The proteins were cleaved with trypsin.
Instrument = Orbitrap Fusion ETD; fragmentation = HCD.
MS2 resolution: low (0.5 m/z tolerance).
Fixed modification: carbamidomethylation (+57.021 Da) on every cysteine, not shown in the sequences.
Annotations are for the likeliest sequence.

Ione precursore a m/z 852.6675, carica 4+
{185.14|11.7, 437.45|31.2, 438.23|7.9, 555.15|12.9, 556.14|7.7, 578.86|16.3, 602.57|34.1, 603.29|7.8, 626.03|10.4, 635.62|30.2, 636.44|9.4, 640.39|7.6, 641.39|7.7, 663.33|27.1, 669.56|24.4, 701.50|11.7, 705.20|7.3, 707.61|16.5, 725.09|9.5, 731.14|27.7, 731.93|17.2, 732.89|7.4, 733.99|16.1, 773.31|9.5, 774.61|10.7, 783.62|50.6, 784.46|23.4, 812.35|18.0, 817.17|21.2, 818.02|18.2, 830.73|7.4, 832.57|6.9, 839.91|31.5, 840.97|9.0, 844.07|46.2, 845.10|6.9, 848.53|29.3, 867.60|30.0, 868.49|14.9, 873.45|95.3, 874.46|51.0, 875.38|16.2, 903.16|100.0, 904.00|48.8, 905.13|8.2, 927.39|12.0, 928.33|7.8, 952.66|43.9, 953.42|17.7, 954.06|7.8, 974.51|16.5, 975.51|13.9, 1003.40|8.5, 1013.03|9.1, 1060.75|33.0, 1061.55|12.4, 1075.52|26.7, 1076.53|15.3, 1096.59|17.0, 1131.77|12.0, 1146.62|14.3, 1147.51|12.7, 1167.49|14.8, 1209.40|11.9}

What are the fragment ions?
ion	m/z
b18^2	903.16
y9	873.45
y9 iso1	874.46
b15^2	783.62
b19^2	952.66
b18^3	602.57
b21^2	1060.75
y9^2	437.45
b19^3	635.62
b17^2	867.60
prec-18^4	848.53
y11	1075.52
b25^3	812.35
y10	974.51
b21^3	707.61
b17^3	578.86
b14^2	733.99
y11 iso1	1076.53
b24^2	1167.49
y12	1146.62
y12 iso1	1147.51
b9	927.39
b23^2	1131.77
b20^2	1003.40
b9 iso1	928.33
y7	705.20

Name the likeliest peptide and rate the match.
AEDGPAKEEPKQADVPAAVTDAAATTPAAEDAATK - 99%

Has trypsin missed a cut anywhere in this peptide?
2, namely after K7 and K11.